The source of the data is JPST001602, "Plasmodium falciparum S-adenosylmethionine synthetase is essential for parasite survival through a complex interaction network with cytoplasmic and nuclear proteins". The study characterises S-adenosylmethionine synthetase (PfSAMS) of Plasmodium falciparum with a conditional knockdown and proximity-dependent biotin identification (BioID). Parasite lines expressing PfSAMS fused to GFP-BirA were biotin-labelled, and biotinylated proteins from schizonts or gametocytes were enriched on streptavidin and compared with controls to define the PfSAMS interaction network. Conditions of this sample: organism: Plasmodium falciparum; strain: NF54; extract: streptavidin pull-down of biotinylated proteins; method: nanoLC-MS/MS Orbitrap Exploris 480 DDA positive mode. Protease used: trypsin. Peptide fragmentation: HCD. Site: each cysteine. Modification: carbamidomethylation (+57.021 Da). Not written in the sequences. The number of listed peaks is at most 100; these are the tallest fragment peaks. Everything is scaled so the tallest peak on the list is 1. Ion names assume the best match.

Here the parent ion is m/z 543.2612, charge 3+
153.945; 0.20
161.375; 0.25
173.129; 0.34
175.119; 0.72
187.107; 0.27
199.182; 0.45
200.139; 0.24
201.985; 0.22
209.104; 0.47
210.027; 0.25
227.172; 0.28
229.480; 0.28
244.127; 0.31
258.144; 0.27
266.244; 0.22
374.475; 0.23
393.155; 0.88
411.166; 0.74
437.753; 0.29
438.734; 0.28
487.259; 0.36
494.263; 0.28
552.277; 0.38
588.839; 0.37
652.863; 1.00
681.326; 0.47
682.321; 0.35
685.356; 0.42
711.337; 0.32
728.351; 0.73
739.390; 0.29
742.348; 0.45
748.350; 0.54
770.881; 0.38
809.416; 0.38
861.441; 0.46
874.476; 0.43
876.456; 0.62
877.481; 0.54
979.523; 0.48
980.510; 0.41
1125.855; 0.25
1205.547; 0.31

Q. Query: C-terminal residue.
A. Arginine [R].

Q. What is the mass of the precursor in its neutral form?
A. Using (m/z − 1.00728) × 3, the mass is 1626.762 Da.

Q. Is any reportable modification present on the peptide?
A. Yes - oxidation on M5.

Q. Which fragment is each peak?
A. 175.119 is y1, 552.277 is y4, 681.326 is y5, 742.348 is y12++, 770.881 is y13++, 809.416 is y6, 979.523 is y8

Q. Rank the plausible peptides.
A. SGDEM(ox)IGLKEYVDR
Certainty: confident, 99%

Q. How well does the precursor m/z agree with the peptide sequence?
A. The theoretical value, m/z 543.2593, yields a relative error of +3.6 ppm.

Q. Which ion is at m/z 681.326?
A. m/z 681.326, ion y5, the last 5 residues (EYVDR), charge 1+.